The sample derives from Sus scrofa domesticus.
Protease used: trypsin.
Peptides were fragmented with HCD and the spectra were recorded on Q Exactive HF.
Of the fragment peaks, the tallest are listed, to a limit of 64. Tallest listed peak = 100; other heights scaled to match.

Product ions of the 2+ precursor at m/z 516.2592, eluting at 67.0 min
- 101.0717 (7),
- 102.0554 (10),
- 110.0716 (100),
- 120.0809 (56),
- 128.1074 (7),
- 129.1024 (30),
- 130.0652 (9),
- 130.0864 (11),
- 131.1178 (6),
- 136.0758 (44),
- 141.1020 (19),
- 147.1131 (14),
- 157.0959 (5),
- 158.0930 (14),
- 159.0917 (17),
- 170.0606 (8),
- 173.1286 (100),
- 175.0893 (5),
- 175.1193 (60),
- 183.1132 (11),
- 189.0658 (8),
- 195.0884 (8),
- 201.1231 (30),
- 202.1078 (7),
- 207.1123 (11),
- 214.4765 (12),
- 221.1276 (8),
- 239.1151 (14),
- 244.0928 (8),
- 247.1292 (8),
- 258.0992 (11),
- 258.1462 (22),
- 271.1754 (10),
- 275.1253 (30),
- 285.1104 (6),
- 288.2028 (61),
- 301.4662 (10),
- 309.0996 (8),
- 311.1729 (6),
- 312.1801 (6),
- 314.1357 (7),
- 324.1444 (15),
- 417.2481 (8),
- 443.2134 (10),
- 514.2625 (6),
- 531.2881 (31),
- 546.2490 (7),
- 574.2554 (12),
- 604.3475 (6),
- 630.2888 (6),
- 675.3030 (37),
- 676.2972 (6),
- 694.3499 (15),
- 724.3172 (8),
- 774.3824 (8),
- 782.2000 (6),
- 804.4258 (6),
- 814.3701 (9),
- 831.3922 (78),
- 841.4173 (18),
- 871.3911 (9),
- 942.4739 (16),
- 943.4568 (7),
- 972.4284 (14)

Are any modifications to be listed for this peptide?
No, nothing to report.

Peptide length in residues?
A total of 9 residues.

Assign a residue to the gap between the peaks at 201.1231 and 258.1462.
A residue mass of 57.0215, that of glycine (G), matches the observed gap of 57.0231.

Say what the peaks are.
110.0716,imm(H)
129.1024,int. VG-CO
157.0959,int. VG
158.0930,y1-NH3
173.1286,a2
175.1193,y1
183.1132,b2-H2O
201.1231,b2
258.1462,b3
312.1801,y2
443.2134,y3
574.2554,y4
675.3030,y5
774.3824,y6
814.3701,y7-NH3
831.3922,y7

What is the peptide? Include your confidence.
TVGVTMMHR 99%

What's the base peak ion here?
The peak at m/z 110.0716 is assigned to imm(H), which represents the immonium ion of histidine.

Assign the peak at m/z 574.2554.
It is y4 at m/z 574.2554: the last 4 residues (MMHR), charge 1+.

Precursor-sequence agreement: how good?
The theoretical m/z is 516.2599, which gives an error of -1.3 ppm.